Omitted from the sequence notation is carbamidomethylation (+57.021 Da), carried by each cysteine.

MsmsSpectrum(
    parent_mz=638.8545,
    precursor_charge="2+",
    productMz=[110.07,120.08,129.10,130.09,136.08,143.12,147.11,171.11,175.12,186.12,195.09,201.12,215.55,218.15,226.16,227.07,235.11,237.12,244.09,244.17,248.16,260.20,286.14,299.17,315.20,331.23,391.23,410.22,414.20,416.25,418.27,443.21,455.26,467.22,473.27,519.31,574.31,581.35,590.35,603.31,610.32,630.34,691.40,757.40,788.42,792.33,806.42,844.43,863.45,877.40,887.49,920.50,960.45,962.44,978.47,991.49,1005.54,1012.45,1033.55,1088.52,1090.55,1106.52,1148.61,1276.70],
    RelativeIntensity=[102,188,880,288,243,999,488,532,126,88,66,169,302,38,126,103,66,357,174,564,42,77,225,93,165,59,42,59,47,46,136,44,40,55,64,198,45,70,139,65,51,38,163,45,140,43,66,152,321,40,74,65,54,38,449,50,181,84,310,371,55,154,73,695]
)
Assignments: 120.08: imm F; 129.10: y1-H2O+; 130.09: y1-NH3+; 147.11: y1+; 201.12: a2+; 226.16: y2-H2O+; 244.17: y2+; 391.23: y3+; 581.35: y9++; 630.34: prec-NH3++; 920.50: y7+; 1033.55: b8+; 1276.70: prec+
Top hit: DLKERPFFPK (firm)
Chemical formula: C61H93N15O15 | Monoisotopic mass: 1275.6976 Da | Intensity explained: 35% | Backbone bonds with an ion: 5 of 9 | Protein match: Nucleoside diphosphate kinase (NDPK3, V9NBF3) | Position in protein: 122-131 | Taxon: Brachypodium distachyon

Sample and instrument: The sample was sourced from Brachypodium distachyon. Sample details: material: leaf; health: healthy; extract: co-immunoprecipitation eluate, in-gel trypsin digest. The proteins had been digested by trypsin. Mass spectrometer used: Q Exactive HF. Charge deconvolution was applied to those fragments whose charge was readable.